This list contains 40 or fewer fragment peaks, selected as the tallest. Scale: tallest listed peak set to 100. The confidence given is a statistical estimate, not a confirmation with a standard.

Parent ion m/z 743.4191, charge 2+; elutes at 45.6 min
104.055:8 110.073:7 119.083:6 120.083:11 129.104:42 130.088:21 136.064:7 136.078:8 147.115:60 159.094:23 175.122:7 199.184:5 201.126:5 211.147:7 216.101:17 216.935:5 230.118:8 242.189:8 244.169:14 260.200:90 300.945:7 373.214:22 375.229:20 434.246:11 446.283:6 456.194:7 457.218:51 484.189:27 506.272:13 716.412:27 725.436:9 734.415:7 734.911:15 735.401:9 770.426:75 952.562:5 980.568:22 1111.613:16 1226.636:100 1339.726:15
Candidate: RIQGESVPLMDIK
Estimated confidence: near certain, 99%
Formula: C64H112N18O20S; Matched intensity: 74%; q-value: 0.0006; Species: Brochothrix thermosphacta; Observed mass: 1484.824 Da; Order not fixed by the main ion series: R1-V7
Identified fragments: y1 147.115, y2 260.200, y3 375.229, y4 506.272, y6 716.412, b7 770.426, b8²⁺ 434.246, b9 980.568, b10 1111.613, b11 1226.636, b12 1339.726, y1-H2O 129.104, y1-NH3 130.088, y2-H2O 242.189, precursor-H2O²⁺ 734.415, precursor-NH3²⁺ 734.911, int(PL) 211.147, int(PLMD) 457.218, Imm-M 104.055

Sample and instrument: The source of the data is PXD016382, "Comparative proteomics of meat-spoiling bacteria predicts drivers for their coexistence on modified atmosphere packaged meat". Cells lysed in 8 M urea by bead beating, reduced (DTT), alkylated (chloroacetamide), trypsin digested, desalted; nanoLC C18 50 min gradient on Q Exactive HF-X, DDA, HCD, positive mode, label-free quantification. For digestion, trypsin was used. Note that the data were acquired on Q Exactive HF-X with HCD fragmentation.